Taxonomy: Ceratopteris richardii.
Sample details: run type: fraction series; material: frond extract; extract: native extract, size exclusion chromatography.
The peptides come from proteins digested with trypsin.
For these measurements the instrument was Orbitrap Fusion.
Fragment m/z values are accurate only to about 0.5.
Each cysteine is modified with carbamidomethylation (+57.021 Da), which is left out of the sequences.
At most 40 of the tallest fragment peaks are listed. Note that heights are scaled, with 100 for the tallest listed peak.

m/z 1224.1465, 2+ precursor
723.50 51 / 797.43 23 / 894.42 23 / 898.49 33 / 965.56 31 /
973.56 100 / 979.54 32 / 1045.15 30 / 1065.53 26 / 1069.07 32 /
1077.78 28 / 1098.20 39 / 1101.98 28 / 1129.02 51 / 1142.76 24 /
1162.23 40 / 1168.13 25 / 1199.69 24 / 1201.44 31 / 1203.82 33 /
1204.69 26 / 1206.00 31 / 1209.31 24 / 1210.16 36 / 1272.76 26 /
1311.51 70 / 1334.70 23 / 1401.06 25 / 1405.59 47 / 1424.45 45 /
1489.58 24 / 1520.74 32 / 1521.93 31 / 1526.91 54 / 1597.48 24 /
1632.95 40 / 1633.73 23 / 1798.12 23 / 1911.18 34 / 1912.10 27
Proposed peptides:
1. SGLSQQTLLDVLDLGAIANPM(ox)FK (toss-up, 60%)
2. none of these (toss-up, 40%)
Precursor neutral mass: 2446.278 Da
Peak identities:
y6	723.50
b8-H2O	797.43
y10	1077.78
b11	1142.76
y15	1632.95